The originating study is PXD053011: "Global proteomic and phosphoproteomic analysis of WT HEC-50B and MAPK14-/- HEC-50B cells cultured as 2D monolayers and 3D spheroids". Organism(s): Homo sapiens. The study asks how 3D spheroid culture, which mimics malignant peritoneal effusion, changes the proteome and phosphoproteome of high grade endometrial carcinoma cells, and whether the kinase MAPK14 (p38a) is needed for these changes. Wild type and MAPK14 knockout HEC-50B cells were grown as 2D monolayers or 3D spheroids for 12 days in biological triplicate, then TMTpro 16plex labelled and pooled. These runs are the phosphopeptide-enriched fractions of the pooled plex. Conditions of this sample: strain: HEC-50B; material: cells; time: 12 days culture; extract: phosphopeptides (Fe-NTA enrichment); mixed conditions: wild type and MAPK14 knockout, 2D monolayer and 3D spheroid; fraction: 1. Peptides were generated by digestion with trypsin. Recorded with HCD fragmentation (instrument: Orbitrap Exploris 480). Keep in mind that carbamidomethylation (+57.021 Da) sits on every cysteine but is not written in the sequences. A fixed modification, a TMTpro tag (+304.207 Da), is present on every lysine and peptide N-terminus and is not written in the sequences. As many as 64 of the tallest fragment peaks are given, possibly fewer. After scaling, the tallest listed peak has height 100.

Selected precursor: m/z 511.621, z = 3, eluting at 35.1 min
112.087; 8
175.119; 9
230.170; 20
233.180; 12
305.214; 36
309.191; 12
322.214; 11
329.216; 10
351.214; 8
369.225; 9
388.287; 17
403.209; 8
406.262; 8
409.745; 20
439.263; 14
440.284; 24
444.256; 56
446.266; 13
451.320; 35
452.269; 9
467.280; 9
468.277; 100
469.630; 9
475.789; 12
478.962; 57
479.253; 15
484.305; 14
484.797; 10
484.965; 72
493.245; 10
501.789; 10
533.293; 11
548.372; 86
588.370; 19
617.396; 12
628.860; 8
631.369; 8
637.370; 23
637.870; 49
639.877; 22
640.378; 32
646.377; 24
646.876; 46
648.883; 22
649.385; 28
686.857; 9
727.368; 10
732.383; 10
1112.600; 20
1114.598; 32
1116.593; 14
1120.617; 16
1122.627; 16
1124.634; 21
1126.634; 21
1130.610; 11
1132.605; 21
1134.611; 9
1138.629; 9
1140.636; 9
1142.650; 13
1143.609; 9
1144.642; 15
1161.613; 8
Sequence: YPPRS(ph)PK, probability 0.98
Elemental formula: C55[13C]14H112N13[15N]4O19P | Bonds covered: 4 of 6 | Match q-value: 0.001 | Protein: Ataxin-2-like protein (ATXN2L, Q8WWM7) | Protein positions: 445-451 | Measured neutral mass: 1531.841 Da | Stretches of unproven order: P2-R4
Peaks accounted for:
| m/z | ion |
|---|---|
| 468.28 | b1 |
| 548.37 | y2 |
| 478.96 | parent-H3PO4^3 |
| 444.26 | b5-H3PO4^2 |
| 305.21 | cleaved tag |
| 451.32 | y1 |
| 440.28 | a1 |
| 409.75 | b4^2 |
| 484.31 | y6-H3PO4^2 |
| 617.40 | y3-H3PO4 |
| 533.29 | y6^2 |
| 493.25 | b5^2 |
| 112.09 | R-NH3 immonium |
| 351.21 | internal-PPR |